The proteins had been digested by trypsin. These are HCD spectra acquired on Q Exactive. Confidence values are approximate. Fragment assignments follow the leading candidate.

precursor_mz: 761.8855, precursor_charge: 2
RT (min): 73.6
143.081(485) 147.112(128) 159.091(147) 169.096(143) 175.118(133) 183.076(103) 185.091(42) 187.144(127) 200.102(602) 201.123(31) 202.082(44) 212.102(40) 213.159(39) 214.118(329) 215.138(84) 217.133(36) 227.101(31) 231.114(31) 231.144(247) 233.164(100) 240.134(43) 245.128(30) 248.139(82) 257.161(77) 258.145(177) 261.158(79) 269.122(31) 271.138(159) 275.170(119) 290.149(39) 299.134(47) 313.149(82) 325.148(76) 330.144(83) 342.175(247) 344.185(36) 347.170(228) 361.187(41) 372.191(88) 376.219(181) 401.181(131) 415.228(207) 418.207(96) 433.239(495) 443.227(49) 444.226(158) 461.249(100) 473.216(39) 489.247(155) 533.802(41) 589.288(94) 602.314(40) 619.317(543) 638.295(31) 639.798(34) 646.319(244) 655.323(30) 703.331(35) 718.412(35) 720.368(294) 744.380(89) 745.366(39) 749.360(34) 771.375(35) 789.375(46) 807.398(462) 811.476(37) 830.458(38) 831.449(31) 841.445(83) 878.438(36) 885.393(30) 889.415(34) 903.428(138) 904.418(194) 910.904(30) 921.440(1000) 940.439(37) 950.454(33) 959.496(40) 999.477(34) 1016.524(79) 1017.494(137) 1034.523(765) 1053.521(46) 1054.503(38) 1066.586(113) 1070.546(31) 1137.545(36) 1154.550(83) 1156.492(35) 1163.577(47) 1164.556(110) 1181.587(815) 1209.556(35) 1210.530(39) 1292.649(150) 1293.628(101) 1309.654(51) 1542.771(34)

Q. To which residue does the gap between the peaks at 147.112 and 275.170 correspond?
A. The gap comes to 128.058. The residue that fits is glutamine (Q), residue mass 128.059.

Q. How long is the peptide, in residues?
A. The peptide is 14 residues long.

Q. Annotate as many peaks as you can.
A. 147.112 is y1, 275.170 is y2, 376.219 is y3, 433.239 is y4, 619.317 is y5, 720.368 is y6, 807.398 is y7, 921.440 is y8, 1034.523 is y9, 1181.587 is y10, 1309.654 is y11, 655.323 is y11^2, 143.081 is b2, 214.118 is b3, 342.175 is b4, 489.247 is b5, 257.161 is y2-H2O, 258.145 is y2-NH3, 415.228 is y4-H2O, 903.428 is y8-H2O, 904.418 is y8-NH3, 1017.494 is y9-NH3, 1163.577 is y10-H2O, 1164.556 is y10-NH3, 646.319 is y11-H2O^2, 325.148 is b4-NH3, 461.249 is a5, 200.102 is AQ internal, 202.082 is NS internal, 233.164 is FL-CO internal, 261.158 is FL internal, 271.138 is AAQ internal, 347.170 is AQF internal, 418.207 is AAQF internal, 473.216 is WGTQ internal, 159.091 is imm. W

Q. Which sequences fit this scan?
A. {"AAAQFLNSTWGTQK": "confident"}

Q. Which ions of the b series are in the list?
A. b2, b3, b4 and b5.

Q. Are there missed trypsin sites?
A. No missed cleavages.